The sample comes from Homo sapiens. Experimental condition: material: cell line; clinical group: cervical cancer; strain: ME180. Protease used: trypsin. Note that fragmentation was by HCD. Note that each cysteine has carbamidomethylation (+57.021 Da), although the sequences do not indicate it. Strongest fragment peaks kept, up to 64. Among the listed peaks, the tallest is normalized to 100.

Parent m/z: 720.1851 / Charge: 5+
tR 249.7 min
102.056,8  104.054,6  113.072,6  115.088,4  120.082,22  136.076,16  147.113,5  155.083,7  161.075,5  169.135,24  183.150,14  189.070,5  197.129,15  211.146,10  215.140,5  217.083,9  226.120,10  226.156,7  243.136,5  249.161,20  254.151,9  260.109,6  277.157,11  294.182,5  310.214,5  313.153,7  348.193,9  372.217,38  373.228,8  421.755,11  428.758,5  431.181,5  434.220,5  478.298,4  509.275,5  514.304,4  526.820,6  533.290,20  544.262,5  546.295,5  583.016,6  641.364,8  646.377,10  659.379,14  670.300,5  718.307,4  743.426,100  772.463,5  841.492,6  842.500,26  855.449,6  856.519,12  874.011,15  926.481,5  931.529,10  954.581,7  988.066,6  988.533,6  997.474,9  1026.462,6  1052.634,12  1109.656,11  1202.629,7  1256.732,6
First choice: YIAPTILTDVDPQSPVMQEEIFGPVLPIVCVR [confident]
Modifications: only the fixed ones
Chemical formula: C164H262N38O48S2
Theoretical neutral mass: 3595.8670 Da
Precursor error: +6.1 ppm
Backbone bonds with an ion: 16 of 31
Protein's organism: Homo sapiens
Order not shown by the fragments: Y1-I2, P4-T5, T8-D9, V10-D11, P12-I21, C30-R32
Matched peaks: 102.056 [immonium E] | 104.054 [immonium M] | 120.082 [immonium F] | 136.076 [immonium Y] | 155.083 [int. GP] | 169.135 [int. PV-CO] | 183.150 [int. LP-CO] | 197.129 [int. PV] | 211.146 [int. LP] | 215.140 [int. TI] | 217.083 [int. TD] | 226.120 [int. PQ] | 243.136 [int. EI] | 249.161 [a2+] | 254.151 [int. GPV] | 260.109 [int. MQ] | 277.157 [b2+] | 310.214 [int. PVL] | 313.153 [int. PQS] | 348.193 [b3+] | 372.217 [y6++] | 428.758 [y7++] | 431.181 [int. TDVD] | 434.220 [y3+] | 478.298 [y8++] | 509.275 [int. PQSPV] | 526.820 [y9++] | 533.290 [y4+] | 546.295 [b5+] | 641.364 [b6-H2O+] | 646.377 [y5+] | 659.379 [b6+] | 743.426 [y6+] | 772.463 [b7+] | 856.519 [y7+] | 988.533 [b9+] | 1052.634 [y9+] | 1109.656 [y10+] | 1202.629 [b11+] | 1256.732 [y11+]